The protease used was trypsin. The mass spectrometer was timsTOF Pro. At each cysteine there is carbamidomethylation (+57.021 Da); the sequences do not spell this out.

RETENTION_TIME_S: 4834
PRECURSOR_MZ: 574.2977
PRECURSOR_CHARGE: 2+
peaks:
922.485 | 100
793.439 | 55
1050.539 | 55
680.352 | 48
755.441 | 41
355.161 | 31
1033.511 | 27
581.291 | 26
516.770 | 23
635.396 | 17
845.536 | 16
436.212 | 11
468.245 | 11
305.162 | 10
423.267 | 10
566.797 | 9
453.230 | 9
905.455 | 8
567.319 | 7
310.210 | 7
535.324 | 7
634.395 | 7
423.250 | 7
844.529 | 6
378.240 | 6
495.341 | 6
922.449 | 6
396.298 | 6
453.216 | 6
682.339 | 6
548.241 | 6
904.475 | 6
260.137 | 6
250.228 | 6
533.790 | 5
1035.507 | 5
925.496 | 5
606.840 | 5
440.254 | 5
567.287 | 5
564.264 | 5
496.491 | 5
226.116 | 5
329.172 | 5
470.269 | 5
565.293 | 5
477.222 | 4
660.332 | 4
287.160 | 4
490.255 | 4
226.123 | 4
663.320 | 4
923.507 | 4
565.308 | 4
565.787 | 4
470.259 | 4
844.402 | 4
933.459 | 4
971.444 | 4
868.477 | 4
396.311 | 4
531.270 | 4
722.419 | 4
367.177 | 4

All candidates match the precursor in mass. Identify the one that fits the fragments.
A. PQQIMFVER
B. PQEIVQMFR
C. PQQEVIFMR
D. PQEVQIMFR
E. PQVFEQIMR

Candidate B, PQEIVQMFR. Matched ions (b and y): 3 for A, 10 for B, 4 for C, 6 for D and 3 for E.

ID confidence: firm, 99%
What each peak is:
453.230  y3
581.291  y4
680.352  y5
793.439  y6
922.485  y7
1050.539  y8
226.116  b2
355.161  b3
468.245  b4
567.319  b5
305.162  y2-17
564.264  y4-17
663.320  y5-17
904.475  y7-18
905.455  y7-17
1033.511  y8-17
516.770  y8-18(2+)
565.293  parent-18(2+)
565.787  parent-17(2+)
470.259  int(QEIV)